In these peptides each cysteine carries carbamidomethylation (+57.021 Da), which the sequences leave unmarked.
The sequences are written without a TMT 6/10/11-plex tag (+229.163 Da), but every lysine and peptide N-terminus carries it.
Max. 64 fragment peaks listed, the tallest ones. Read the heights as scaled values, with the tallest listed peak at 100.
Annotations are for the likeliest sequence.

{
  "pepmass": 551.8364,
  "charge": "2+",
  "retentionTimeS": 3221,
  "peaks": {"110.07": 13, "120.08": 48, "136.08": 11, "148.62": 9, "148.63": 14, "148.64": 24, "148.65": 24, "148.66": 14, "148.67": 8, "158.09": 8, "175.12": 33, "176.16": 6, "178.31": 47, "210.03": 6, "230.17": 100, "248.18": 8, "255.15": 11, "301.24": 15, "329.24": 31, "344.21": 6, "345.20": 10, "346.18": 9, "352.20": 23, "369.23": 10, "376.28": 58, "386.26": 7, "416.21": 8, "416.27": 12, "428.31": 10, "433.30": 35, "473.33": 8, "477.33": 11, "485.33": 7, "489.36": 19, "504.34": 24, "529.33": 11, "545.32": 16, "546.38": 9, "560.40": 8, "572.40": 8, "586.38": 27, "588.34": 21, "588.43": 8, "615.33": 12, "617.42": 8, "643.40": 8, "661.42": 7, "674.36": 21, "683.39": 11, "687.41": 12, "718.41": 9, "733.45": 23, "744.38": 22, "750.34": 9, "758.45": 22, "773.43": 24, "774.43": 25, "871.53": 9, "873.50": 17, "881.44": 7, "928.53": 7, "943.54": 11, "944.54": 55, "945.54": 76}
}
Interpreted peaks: y1 = 175.12; y6 = 643.40; y7 = 774.43; b1 = 329.24; b3 = 588.34; b4 = 687.41; b5 = 758.45; b6 = 871.53; y1-NH3 = 158.09; a1 = 301.24; tag ion = 230.17
Ranking: {"VMQVALGR": "95%"}
Calculated mass: 1101.6531 Da | Intensity explained: 24% | Bond coverage: 7 of 7 | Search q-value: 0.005 | Neutral mass: 1101.658 Da | Order taken from the database: none
Probable co-eluting peptide: VVGTFPPR, 2+, precursor 551.33. Ions: y3 = 369.23; b2 = 428.31; b3 = 485.33; b4 = 586.38; y6 = 674.36; b5 = 733.45; y7 = 773.43

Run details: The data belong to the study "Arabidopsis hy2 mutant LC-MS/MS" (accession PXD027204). In terms of species, the sample is from Arabidopsis thaliana. Conditions of this sample: strain: Col-4; material: seedlings; genotype: wild type; medium: half-strength Murashige and Skoog, 1% sucrose, agar; fraction: 5. Enzyme: trypsin. Measured on Orbitrap Fusion Lumos (HCD).